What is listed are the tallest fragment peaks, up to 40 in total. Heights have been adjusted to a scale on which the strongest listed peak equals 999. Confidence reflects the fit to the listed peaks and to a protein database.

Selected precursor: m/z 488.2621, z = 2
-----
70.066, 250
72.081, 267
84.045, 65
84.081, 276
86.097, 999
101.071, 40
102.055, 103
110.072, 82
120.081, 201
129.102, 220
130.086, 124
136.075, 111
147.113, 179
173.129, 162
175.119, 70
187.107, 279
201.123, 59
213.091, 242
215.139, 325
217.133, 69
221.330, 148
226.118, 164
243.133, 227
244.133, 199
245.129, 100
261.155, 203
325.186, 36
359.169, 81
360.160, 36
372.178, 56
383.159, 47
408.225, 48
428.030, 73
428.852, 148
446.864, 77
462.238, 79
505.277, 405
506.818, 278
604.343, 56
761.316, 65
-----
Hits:
1. LEEVPFNK (0.99)
Modified residues: none | Formula: C45H70N10O14 | Calculated mass: 974.5073 Da | Precursor error: +2.4 ppm | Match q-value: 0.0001 | From protein: 18S rRNA aminocarboxypropyltransferase (TSR3, Q12094) | Position in protein: 117-124 | Organism: Saccharomyces cerevisiae | Observed mass: 974.510 Da | Residues the ladder does not order: L1-E2
Annotation:
147.113	y1
261.155	y2
408.225	y3
505.277	y4
604.343	y5
243.133	b2
372.178	b3
129.102	y1-H2O
130.086	y1-NH3
244.133	y2-NH3
215.139	a2
217.133	internal PF-CO
245.129	internal PF
359.169	internal PFN
70.066	P immonium
72.081	V immonium
84.045	E-H2O immonium
84.081	K-NH3 immonium
86.097	L/I immonium
102.055	E immonium
120.081	F immonium

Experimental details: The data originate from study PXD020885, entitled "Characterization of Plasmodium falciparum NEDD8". The sample originates from Saccharomyces cerevisiae. Proteolytic enzyme: trypsin. Fragment spectra were generated by HCD and measured on Q Exactive HF.